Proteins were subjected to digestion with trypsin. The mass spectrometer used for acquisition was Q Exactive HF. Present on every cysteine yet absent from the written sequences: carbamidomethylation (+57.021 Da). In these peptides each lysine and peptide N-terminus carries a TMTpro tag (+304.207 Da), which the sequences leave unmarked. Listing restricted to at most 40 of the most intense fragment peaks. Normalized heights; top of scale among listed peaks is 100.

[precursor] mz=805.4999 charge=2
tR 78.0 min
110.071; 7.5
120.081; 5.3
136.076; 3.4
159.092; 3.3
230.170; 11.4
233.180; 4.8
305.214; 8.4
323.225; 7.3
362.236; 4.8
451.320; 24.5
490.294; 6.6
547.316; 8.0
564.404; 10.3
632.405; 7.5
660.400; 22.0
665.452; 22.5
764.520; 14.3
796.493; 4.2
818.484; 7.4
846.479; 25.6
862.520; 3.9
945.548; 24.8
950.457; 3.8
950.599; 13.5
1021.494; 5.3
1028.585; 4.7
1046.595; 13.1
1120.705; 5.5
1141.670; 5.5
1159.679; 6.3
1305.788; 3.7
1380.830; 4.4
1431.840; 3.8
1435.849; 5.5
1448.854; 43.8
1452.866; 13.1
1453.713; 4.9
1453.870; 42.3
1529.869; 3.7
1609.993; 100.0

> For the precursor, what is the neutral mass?
Multiplying (m/z − 1.00728) by 2 gives a neutral mass of 1608.985 Da.

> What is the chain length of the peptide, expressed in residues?
Peptide length = 9 residues.

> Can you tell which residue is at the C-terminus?
K (lysine).

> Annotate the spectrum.
ion	m/z
y1 +K	451.320
y2 +L	564.404
y3 +T	665.452
y4 +V	764.520
y5 +W	950.599
y7 +GL	1120.705
b1 +G	362.236
b2 +Q	490.294
b3 +G	547.316
b4 +L	660.400
b5 +W	846.479
b6 +V	945.548
b7 +T	1046.595
b8 +L	1159.679
b7-H2O	1028.585
b8-H2O	1141.670
a4	632.405
a5	818.484
prec-H2O(2+)	796.493
prec	1609.993
Imm-W	159.092
tag ion	305.214

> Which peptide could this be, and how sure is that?
- GQGLWVTLK, 99%

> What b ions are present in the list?
b1, b2, b3, b4, b5, b6, b7 and b8.

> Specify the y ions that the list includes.
y1, y2, y3, y4, y5 and y7.

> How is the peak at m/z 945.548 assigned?
You are looking at b6 at m/z 945.548, which corresponds to the first 6 residues (GQGLWV), charge 1+.

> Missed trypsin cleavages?
No.